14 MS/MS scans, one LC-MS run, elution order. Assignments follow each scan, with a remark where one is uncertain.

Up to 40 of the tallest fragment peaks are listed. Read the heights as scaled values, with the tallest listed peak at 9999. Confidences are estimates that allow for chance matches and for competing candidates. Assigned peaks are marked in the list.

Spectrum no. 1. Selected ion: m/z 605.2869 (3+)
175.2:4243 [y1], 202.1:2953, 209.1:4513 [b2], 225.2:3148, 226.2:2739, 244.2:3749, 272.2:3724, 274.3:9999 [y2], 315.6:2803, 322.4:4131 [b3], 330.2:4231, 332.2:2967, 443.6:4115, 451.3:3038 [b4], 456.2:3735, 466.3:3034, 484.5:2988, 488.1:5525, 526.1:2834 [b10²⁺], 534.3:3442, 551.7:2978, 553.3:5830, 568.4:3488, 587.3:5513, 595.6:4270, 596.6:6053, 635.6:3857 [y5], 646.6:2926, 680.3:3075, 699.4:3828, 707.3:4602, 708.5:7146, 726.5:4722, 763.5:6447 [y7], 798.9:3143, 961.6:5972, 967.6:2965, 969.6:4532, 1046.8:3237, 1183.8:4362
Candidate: AHLESVNN[Deamidated]GQGAM[Oxidation]VDVR - 85%; alternatively AHLESVN[Deamidated]NGQGAM[Oxidation]VDVR - 10%
The site of the modification is ambiguous.
Modifications: deamidation on N8 and oxidation on M13
Observed mass: 1812.839 Da

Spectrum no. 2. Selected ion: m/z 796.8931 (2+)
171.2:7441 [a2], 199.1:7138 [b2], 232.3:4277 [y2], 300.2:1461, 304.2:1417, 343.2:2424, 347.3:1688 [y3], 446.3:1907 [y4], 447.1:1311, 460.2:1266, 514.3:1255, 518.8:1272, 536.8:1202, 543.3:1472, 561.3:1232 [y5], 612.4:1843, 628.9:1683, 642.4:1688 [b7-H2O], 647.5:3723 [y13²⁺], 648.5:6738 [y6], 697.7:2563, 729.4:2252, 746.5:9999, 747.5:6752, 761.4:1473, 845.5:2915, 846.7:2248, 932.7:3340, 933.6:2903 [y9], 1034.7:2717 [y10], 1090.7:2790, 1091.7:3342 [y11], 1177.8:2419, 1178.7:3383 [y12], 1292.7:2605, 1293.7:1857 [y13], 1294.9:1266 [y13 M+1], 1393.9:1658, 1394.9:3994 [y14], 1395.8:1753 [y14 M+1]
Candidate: VVTDSGTSVVSDVN[Deamidated]GR - 99%
Modifications: deamidation on N14
Observed mass: 1591.772 Da

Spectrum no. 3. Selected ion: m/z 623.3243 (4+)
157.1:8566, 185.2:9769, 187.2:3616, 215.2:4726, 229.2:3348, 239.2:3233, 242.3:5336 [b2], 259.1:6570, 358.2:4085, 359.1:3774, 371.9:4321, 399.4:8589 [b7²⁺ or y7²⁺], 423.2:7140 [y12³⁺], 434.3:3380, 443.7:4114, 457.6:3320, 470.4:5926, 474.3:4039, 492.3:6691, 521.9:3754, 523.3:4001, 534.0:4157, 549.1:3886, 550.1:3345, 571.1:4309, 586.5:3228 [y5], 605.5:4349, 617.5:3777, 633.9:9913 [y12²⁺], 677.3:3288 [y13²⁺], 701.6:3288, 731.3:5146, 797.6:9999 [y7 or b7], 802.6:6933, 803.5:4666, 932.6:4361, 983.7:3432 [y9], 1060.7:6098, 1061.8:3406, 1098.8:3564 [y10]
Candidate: IQM[Oxidation]LASHNLLSPAN[Deamidated]GEPNVKPSR - 90%
Modifications: oxidation on M3 and deamidation on N14
Observed mass: 2489.268 Da

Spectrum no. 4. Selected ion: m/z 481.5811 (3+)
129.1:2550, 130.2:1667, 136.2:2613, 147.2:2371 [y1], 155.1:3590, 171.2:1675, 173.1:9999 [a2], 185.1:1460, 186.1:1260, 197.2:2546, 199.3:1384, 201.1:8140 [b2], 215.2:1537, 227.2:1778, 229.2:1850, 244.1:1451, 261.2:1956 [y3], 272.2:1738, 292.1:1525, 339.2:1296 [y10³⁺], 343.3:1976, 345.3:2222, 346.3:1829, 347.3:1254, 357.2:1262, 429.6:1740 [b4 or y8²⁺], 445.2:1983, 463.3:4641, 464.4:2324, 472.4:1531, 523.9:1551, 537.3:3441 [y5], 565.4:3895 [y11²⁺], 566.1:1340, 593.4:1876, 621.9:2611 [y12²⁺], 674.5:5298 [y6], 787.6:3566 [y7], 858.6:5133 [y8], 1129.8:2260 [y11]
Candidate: AELN[Deamidated]GVALHFEGGK - 90%
Modifications: deamidation on N4
Observed mass: 1441.721 Da

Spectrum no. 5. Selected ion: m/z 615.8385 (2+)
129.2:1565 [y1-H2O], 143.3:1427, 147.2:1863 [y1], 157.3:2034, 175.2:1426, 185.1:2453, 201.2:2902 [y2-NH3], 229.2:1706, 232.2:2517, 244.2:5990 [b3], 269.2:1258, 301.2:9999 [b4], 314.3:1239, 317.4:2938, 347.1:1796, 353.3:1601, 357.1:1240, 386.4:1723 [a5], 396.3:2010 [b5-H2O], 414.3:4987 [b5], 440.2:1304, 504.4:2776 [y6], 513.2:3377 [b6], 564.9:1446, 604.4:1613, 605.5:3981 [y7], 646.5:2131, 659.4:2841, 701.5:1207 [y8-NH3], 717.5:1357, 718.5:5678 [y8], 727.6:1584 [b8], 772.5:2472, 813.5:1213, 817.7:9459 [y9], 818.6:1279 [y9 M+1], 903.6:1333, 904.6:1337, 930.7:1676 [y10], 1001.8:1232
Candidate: [Formyl]-SAGGIVLTGSAAAK - 90%
Modifications: formylation on the N-terminus
Observed mass: 1229.662 Da

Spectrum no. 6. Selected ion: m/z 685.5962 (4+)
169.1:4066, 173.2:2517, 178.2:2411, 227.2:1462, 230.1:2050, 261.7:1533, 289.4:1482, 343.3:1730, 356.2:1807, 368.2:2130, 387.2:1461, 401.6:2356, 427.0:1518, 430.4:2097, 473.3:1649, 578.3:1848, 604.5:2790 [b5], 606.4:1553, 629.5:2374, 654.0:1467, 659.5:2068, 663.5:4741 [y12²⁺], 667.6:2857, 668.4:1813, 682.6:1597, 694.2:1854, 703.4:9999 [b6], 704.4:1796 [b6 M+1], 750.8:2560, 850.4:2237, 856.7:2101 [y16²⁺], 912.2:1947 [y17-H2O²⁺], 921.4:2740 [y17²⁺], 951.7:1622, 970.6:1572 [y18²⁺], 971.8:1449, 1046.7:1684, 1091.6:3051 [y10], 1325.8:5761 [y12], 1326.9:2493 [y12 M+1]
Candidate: KNM[Oxidation]ITVPVEN[Deamidated]GTIPHEIVGENSTSR - 75%; alternatively KNM[Oxidation]ITVPVENGTIPHEIVGEN[Deamidated]STSR - 5%
The site of the modification is ambiguous.
Observed mass: 2738.356 Da

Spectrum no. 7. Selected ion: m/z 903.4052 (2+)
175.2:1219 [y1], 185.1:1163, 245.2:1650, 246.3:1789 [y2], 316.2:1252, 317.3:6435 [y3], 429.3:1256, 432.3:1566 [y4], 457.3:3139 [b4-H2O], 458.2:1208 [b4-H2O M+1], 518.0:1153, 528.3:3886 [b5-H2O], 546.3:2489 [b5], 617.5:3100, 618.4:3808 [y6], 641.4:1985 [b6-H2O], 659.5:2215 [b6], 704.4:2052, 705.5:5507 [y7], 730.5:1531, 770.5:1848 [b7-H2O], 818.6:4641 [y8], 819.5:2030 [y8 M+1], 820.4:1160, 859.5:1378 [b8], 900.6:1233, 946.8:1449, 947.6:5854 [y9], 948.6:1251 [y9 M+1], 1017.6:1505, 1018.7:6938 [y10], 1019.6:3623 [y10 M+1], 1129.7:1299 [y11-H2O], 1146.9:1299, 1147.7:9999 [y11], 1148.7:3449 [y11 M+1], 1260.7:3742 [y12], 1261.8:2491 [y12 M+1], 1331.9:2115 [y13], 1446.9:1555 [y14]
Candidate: ETEDALEAEISGEN[Deamidated]AAR - 99%
Modifications: deamidation on N14
Observed mass: 1804.796 Da

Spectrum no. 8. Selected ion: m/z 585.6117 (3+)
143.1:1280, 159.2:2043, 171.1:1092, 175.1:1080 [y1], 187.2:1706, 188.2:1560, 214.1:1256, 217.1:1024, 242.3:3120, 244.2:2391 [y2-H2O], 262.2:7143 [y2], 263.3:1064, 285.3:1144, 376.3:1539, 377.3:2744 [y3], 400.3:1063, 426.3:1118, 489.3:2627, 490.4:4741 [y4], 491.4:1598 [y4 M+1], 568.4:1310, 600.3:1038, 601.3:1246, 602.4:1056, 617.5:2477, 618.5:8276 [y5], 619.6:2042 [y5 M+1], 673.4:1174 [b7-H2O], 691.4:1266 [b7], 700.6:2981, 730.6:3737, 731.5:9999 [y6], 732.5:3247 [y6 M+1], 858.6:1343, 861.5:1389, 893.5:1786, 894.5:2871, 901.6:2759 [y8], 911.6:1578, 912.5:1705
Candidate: NTDGSTDYGILQIN[Deamidated]SR - 90%; alternatively NTDGSTDYGILQ[Deamidated]INSR - 5%
The site of the modification is ambiguous.
Modifications: deamidation on N14
Observed mass: 1753.813 Da

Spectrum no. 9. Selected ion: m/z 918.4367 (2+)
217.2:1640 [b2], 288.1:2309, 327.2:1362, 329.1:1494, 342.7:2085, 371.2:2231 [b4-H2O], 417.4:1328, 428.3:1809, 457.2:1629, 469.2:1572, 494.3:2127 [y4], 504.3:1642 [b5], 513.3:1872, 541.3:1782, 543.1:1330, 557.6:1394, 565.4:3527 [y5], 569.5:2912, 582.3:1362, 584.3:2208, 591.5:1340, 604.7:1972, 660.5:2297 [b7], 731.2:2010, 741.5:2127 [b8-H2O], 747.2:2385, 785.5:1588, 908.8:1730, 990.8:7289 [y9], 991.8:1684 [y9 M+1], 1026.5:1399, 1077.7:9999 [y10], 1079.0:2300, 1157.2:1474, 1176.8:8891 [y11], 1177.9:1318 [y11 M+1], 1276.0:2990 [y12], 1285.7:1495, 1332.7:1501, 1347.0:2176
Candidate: DTN[Deamidated]GDGVVSPQEAAAYIK - 85%
Modifications: deamidation on N3
Observed mass: 1834.859 Da

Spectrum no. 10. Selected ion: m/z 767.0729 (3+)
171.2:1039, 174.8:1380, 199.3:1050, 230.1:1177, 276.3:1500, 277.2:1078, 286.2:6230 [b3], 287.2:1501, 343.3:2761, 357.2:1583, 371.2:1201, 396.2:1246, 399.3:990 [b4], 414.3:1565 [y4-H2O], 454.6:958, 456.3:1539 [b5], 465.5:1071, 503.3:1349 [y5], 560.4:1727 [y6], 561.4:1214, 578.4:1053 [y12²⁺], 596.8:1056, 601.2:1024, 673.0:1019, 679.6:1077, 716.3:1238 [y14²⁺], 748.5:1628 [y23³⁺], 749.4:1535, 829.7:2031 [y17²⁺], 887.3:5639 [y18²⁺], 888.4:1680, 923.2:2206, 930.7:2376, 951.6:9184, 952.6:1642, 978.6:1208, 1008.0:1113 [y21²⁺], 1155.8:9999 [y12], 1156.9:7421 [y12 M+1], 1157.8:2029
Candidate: GDLLGAN[Deamidated]GGIFKPQGEALGAVASR - 80%; alternatively GDLLGANGGIFKPQ[Deamidated]GEALGAVASR - 5%
The site of the modification is ambiguous.
Observed mass: 2298.197 Da

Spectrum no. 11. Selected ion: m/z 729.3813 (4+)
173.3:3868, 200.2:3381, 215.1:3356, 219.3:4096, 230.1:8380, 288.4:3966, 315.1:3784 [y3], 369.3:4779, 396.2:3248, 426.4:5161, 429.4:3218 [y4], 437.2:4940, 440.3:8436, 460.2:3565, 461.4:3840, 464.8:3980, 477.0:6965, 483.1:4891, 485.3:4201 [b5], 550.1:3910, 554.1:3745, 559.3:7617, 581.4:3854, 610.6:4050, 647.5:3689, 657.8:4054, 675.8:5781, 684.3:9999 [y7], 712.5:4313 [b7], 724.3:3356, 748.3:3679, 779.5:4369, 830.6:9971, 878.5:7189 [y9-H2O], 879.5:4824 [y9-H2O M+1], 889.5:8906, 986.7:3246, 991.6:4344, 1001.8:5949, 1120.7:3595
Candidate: ADVQAKVAEIMGESADNFAALVAALNAKP - 80%
Observed mass: 2913.496 Da

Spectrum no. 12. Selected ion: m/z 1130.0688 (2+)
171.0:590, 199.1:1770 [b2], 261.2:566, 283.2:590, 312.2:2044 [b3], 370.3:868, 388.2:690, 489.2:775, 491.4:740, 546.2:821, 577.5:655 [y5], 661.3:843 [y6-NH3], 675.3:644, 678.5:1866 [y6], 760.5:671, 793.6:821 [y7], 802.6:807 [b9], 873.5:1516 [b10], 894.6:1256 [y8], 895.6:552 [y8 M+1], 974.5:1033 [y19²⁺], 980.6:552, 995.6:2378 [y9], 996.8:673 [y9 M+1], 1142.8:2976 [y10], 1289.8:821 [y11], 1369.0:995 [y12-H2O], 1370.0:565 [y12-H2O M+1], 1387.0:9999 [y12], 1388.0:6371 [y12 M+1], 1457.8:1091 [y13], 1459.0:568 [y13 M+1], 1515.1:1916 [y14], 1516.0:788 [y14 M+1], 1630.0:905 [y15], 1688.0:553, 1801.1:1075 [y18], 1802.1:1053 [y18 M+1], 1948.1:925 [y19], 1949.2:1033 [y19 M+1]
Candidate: VVIFGGGN[Deamidated]GAPFFTTDTTSTLR - 95%
Modifications: deamidation on N8
Observed mass: 2258.123 Da

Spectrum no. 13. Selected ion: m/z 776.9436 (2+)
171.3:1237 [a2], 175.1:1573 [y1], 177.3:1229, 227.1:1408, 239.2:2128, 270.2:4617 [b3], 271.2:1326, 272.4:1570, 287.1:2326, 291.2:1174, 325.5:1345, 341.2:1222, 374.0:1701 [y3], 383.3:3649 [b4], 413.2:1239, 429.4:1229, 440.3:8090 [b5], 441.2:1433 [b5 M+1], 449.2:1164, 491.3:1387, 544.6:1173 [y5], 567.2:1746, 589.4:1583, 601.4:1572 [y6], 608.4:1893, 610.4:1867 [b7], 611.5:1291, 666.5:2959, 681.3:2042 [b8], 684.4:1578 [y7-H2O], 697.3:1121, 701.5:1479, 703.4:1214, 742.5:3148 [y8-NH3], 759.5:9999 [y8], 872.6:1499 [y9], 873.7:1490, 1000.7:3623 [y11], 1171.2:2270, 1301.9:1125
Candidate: [Formyl]-GLALGLGALGTGVAQAR - 85%
Modifications: formylation on the N-terminus
Observed mass: 1551.873 Da

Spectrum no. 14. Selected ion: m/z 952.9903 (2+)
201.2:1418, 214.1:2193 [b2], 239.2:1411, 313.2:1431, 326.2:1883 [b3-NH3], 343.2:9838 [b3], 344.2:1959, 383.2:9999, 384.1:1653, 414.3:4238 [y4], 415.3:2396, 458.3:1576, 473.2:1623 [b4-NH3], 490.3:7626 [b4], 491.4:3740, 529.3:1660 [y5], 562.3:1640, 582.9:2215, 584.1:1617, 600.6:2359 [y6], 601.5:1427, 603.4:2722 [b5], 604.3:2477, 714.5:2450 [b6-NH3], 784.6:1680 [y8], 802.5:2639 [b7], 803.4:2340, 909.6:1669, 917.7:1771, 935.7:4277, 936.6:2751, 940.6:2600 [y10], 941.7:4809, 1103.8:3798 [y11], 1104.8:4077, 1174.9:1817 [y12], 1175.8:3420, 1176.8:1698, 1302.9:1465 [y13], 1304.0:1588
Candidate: [Formyl]-NAEFLQAYGVAIADGPLK - 75%
Observed mass: 1903.966 Da

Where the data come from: For digestion, trypsin was used. Ions fragmented via HCD. Fragment m/z values are accurate only to about 0.5.